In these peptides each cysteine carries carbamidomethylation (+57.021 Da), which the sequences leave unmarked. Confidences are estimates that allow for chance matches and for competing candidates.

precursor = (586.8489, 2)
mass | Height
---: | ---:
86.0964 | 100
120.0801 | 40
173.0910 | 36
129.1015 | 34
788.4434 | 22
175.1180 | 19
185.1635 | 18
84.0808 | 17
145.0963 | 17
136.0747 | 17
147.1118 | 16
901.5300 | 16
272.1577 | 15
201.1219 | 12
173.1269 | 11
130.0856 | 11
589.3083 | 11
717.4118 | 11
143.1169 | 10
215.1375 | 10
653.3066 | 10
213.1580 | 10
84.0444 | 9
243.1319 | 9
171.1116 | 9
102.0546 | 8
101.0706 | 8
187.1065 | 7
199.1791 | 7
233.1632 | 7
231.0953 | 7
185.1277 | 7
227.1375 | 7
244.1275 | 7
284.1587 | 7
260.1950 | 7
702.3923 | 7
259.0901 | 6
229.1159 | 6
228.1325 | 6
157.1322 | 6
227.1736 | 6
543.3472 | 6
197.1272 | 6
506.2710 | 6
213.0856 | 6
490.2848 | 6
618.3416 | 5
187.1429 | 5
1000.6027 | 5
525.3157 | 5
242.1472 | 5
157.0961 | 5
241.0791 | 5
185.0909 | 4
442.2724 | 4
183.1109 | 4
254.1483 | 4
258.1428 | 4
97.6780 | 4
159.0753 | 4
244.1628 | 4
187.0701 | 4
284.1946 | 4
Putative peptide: TAVLAVQTELK
Certainty: 99%
PTMs: none; Elemental formula: C52H93N13O17; Theoretical neutral mass: 1171.6812 Da; Share of listed intensity explained: 50%; Protein: Prolactin-inducible protein (PIP, P12273); Species: Homo sapiens; Cleavage: one end was not made by the enzyme; Residues whose order the peaks leave open: T1-A2, T8-E9
Peak labels: 147.1118 y1+; 260.1950 y2+; 490.2848 y4+; 618.3416 y5+; 717.4118 y6+; 788.4434 y7+; 901.5300 y8+; 1000.6027 y9+; 173.0910 b2+; 272.1577 b3+; 129.1015 y1-H2O+; 130.0856 y1-NH3+; 254.1483 b3-H2O+; 145.0963 a2+; 244.1628 a3+; 284.1946 internal AVL; 84.0444 imm. E-H2O; 84.0808 imm. K-NH3; 86.0964 imm. L/I; 101.0706 imm. Q; 102.0546 imm. E

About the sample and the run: The sample is from Homo sapiens. Conditions of this sample: material: dental calculus (archaeological). Protein digestion was performed with trypsin. Instrument used: Q Exactive Plus. Fragmentation used: HCD.